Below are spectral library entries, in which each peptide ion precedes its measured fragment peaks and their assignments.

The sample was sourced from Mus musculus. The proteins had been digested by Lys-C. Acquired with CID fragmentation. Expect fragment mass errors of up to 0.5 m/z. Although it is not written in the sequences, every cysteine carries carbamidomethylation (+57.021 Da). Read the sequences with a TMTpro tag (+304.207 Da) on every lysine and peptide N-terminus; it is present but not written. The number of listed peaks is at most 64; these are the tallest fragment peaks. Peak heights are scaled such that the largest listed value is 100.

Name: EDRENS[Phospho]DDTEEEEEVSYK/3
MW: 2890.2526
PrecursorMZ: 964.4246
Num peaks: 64
451.20 28 y_1
566.99 42 b_7-H3PO4++
614.38 27 y_2
615.47 31
624.44 36 b_8-H3PO4++
673.05 24
701.46 77 y_3
702.57 26 y_3 13C
800.47 23 y_4
801.26 16
802.56 21
807.10 22
807.85 31
848.69 31
853.08 15 b_11++
854.23 20
858.62 15
866.45 21
889.99 16
893.45 26
899.16 22
904.00 16
906.92 68
908.73 17
910.83 28
911.59 22
915.18 28
916.17 85
917.62 30 b_12++
919.24 23
920.02 20
938.13 29
939.42 20
940.25 88
942.62 18
946.92 100
948.44 18 b_5
949.47 64
950.23 40
952.57 23
953.35 20
998.08 37
1029.44 28 y_14++
1037.26 16
1047.09 46
1047.77 45
1048.48 26
1059.48 15
1081.10 20
1082.23 18
1090.63 17 b_16-H3PO4++
1095.72 29
1096.57 42
1107.97 15
1123.05 17 y_16-H3PO4++
1123.83 17
1163.50 22
1212.39 24
1230.17 20
1266.40 45
1317.29 32
1319.13 39
1320.28 23
1359.34 17
Assignment confidence: secure, 98%